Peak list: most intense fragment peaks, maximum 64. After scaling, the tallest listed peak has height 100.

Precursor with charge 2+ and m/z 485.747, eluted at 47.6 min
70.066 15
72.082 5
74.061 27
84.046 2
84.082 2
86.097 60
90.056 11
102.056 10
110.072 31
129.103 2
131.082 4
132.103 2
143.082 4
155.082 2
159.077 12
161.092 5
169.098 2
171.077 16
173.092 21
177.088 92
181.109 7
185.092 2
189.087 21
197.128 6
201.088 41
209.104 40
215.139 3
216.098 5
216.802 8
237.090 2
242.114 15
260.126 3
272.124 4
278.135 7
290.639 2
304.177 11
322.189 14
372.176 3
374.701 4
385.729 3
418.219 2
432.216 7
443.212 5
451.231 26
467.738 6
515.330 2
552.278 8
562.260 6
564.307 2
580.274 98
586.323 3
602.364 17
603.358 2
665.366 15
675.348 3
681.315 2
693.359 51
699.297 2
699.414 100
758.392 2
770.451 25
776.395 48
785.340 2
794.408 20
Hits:
1) HALEELTSA (confidence 0.99)
Molecular formula: C41H67N11O16
Intensity explained: 68%
Bond coverage: 7 of 8
Source protein: DALR anticodon-binding domain-containing protein 3 (DALRD3, Q5D0E6)
Species: Homo sapiens
Precursor neutral mass: 969.479 Da
Order taken from the database: H1-A2
What each peak is: imm. T 74.061 | imm. E-H2O 84.046 | imm. L/I 86.097 | y1 90.056 | imm. E 102.056 | imm. H 110.072 | y2-H2O 159.077 | int. TS-CO 161.092 | int. TS-H2O 171.077 | y2 177.088 | a2 181.109 | int. TS 189.087 | int. LT-H2O 197.128 | b2 209.104 | int. LT 215.139 | y3-H2O 260.126 | y3 278.135 | b5++ 290.639 | b3-H2O 304.177 | b3 322.189 | int. LEE 372.176 | b8-H2O++ 432.216 | int. ALEE 443.212 | b4 451.231 | a5 552.278 | b5-H2O 562.260 | b5 580.274 | a6 665.366 | b6-H2O 675.348 | b6 693.359 | b7-H2O 776.395 | b7 794.408

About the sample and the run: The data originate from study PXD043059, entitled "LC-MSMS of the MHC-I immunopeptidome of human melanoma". This sample is of Homo sapiens origin. Conditions of this sample: extract: MHC class I immunoprecipitated peptides. Digestion: none; peptides measured without protease treatment. Analysis was carried out on orbitrap.